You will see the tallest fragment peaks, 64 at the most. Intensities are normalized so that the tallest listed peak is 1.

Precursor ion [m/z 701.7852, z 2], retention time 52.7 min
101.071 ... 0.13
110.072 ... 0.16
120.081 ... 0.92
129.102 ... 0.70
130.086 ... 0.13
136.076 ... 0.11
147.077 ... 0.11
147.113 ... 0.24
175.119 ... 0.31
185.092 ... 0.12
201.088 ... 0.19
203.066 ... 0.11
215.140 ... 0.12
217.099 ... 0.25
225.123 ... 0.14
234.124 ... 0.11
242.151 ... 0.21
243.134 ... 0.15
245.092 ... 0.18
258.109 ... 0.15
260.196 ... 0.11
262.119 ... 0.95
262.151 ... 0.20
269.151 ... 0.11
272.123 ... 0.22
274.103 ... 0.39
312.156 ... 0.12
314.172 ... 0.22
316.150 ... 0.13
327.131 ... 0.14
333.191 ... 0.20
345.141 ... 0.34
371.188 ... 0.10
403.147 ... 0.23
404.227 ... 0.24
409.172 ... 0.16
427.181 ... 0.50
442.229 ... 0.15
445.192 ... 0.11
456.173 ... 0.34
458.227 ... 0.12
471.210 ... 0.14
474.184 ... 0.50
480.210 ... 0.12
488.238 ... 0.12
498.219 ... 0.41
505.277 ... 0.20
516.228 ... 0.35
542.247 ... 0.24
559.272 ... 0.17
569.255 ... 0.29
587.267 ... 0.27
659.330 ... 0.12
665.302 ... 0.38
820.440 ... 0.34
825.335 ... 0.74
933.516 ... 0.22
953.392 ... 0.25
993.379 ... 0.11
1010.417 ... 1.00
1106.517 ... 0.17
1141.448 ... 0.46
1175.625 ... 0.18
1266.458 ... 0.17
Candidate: FNMGQC[Carbamidomethyl]C[Carbamidomethyl]TAASR
Certainty: high
Close rivals: -
Mods: carbamidomethylation on C6 and carbamidomethylation on C7 | Molecular formula: C54H87N19O19S3 | Monoisotopic mass: 1401.5588 Da | Precursor mass error: -2.1 ppm | Backbone bonds with an ion: 10 of 11 | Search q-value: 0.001 | Order not fixed by the main ion series: F1-N2
Fragment ions:
- y(9), 1010.417
- b(2), 262.119
- imm. F, 120.081
- y(7), 825.335
- y(10), 1141.448
- y(6), 665.302
- y(1), 175.119
- y(8), 953.392
- y(4), 404.227
- y(5), 505.277
- y(2), 262.151
- y(3), 333.191
- b(2)-NH3, 245.092
- imm. Q, 101.071
- y(9)-NH3, 993.379
- a(2), 234.124

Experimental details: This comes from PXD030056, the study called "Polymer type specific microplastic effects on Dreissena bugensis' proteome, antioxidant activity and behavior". The biological material was derived from Dreissena rostriformis bugensis. Sample conditions: material: digestive gland. Digestion of the proteins employed trypsin. Source instrument: Q Exactive HF-X.